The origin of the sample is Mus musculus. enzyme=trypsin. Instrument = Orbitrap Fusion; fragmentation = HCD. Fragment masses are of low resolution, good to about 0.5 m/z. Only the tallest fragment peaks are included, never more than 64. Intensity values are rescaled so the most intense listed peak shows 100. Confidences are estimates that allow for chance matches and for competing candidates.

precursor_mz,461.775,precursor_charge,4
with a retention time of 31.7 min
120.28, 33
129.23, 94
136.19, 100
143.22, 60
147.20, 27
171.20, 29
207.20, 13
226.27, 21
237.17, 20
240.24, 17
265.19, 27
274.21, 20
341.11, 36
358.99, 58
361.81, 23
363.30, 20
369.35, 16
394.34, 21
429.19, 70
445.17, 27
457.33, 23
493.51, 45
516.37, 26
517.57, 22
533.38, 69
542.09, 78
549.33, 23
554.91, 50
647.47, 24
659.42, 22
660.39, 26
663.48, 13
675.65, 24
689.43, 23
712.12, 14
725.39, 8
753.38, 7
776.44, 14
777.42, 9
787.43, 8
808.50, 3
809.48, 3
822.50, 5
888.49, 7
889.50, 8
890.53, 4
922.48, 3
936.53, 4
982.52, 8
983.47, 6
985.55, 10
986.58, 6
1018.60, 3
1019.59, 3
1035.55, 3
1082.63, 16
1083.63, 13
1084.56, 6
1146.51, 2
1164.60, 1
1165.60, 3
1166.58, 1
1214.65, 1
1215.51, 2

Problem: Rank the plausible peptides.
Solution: GLVPKPAVPPTKPTQWK (confident)

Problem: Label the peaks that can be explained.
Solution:
ion	m/z
y1-18	129.23
a2	143.22
y1	147.20
b2	171.20
y9^3+	361.81
y6^2+	394.34
precursor-18^4+	457.33
y8^2+	493.51
y9^2+	542.09
y5	659.42
b7	663.48
y12^2+	675.65
y6	787.43
y7	888.49
y8	985.55
y8 isotope	986.58
y9	1082.63
y9 isotope	1083.63

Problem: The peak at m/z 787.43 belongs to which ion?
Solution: The peak at m/z 787.43 is assigned to y6, which represents the last 6 residues (KPTQWK), charge 1+.

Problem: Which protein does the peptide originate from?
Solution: Vasculin (Gpbp1, Q6NXH3), residues 210 to 226; the same sequence is also encoded elsewhere (other genes: 1).

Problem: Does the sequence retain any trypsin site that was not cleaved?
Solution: None were missed.